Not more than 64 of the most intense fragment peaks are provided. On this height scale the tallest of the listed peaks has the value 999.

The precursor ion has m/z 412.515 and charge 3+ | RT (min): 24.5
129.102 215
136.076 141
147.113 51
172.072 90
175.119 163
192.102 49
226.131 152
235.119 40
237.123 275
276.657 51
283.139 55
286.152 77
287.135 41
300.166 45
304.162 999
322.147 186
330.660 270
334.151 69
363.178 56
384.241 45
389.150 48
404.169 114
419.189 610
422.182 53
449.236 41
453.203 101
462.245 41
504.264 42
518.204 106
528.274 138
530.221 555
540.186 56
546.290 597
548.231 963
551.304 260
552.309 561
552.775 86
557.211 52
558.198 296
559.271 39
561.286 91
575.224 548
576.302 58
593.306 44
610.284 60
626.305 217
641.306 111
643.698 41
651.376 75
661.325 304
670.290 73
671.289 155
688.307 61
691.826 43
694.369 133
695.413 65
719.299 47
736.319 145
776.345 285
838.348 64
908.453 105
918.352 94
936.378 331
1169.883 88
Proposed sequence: GNKC(+57.02)DLEDER [near certain, 99%]
Formula: C47H78N16O21S
Intensity explained: 50%
Bonds covered: 8 of 9
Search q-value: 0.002
Neutral mass: 1234.523 Da
Specificity: one end was not made by the enzyme
Order not fixed by the main ion series: G1-N2
Ions assigned:
172.072 → b2
175.119 → y1
283.139 → b3-NH3
286.152 → y2-H2O
287.135 → y2-NH3
300.166 → b3
304.162 → y2
389.150 → C(+57.02)DL internal
419.189 → y3
518.204 → NKC(+57.02)D internal
530.221 → y4-H2O
548.231 → y4
557.211 → b5-H2O
558.198 → b5-NH3
575.224 → b5
671.289 → b6-NH3
688.307 → b6
776.345 → y6
936.378 → y7

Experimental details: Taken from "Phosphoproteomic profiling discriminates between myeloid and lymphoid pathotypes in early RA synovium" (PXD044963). This one is from Homo sapiens. The sample: material: synovial tissue biopsy; clinical group: rheumatoid arthritis, lymphoid pathotype; treatment: none (treatment-naive); extract: total proteome. Peptides were generated by digestion with trypsin. What were the spectra measured on? Q Exactive.